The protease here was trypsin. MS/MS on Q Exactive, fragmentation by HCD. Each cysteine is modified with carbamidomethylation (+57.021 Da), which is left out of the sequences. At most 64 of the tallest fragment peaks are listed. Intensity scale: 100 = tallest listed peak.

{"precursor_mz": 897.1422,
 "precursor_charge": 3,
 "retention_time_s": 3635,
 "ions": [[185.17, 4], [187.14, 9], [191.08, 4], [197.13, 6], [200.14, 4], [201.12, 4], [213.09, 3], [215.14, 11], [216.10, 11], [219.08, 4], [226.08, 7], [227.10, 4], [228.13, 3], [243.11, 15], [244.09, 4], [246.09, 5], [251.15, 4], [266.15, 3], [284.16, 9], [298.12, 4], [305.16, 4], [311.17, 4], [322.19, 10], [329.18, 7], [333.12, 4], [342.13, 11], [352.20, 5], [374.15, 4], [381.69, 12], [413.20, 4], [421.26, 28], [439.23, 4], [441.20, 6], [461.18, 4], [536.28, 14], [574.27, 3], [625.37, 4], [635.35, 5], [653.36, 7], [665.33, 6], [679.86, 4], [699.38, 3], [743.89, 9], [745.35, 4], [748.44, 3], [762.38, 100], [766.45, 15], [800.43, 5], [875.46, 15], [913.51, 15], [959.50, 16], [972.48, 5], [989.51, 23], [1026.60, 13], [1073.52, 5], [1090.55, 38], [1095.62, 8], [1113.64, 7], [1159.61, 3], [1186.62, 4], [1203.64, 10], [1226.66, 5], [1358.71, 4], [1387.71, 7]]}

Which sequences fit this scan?
1. LTSLTHLFLSMNQLTNLPEDVFR, probability 99%

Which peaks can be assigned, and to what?
187.14 [a2], 191.08 [int SM-28], 197.13 [b2-18], 200.14 [int NL-28], 201.12 [int SL], 215.14 [b2], 216.10 [int TN], 219.08 [int SM], 227.10 [int PE], 228.13 [int NL], 243.11 [int NQ], 246.09 [int MN], 251.15 [int HL], 284.16 [b3-18], 305.16 [y2-17], 311.17 [int LTN-18], 322.19 [y2], 329.18 [int LTN], 333.12 [int SMN], 342.13 [int PED], 352.20 [int LTH], 374.15 [int MNQ], 381.69 [y6^2], 421.26 [y3], 439.23 [int SLTH], 441.20 [int PEDV], 461.18 [int SMNQ], 536.28 [y4], 625.37 [a6], 635.35 [b6-18], 653.36 [b6], 665.33 [y5], 679.86 [b12^2], 743.89 [b13^2], 745.35 [y6-17], 748.44 [b7-18], 762.38 [y6], 766.45 [b7], 800.43 [b14^2], 875.46 [y7], 913.51 [b8], 972.48 [y8-17], 989.51 [y8], 1026.60 [b9], 1073.52 [y9-17], 1090.55 [y9], 1095.62 [b10-18], 1113.64 [b10], 1186.62 [y10-17], 1203.64 [y10], 1226.66 [b11-18], 1358.71 [b12]

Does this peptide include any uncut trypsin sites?
There are none.